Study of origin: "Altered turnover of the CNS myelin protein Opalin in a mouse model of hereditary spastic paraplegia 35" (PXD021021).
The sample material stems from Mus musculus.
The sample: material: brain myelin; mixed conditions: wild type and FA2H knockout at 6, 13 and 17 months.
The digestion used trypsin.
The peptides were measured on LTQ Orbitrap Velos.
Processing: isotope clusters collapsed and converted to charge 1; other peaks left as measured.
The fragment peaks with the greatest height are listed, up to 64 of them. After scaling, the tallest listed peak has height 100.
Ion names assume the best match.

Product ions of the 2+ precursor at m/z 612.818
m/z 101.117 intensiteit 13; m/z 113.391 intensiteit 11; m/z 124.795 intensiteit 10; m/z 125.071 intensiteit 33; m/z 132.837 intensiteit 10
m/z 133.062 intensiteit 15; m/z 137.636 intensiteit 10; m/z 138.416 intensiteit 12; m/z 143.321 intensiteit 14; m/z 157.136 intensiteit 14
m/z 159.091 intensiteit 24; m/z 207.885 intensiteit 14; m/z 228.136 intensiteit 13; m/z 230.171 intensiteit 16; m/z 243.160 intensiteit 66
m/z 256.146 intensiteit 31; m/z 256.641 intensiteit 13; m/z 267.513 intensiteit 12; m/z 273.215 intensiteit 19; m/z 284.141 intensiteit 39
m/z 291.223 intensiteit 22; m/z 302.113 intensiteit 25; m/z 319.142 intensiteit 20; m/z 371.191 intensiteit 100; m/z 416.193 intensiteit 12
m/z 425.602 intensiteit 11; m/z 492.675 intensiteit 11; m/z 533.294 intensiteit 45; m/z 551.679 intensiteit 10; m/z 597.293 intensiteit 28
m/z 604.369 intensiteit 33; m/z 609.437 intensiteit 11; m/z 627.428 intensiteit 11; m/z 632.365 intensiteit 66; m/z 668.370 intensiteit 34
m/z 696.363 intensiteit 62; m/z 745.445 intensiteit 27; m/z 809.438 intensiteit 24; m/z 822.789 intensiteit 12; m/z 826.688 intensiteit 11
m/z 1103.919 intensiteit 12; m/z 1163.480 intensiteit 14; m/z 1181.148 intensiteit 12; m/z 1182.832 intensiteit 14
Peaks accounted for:
133.062 y1+
159.091 Imm-W
230.171 intact tag
302.113 y2-NH3+
319.142 y2+
416.193 y3+
533.294 b3-CH4SO+
597.293 b3+
632.365 b4-CH4SO+
668.370 a4+
696.363 b4+
745.445 b5-CH4SO+
Potential peptides:
  [TMT6plex]-M[Oxidation]YGVLPWN, probability 99%
Chemical formula: C55[13C]4H86N11[15N]O14S
Calculated mass: 1223.6212 Da
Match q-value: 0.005
Protein match: Myelin proteolipid protein (Plp1, P60202)
Residues: 206-213
Termini: one end was not made by the enzyme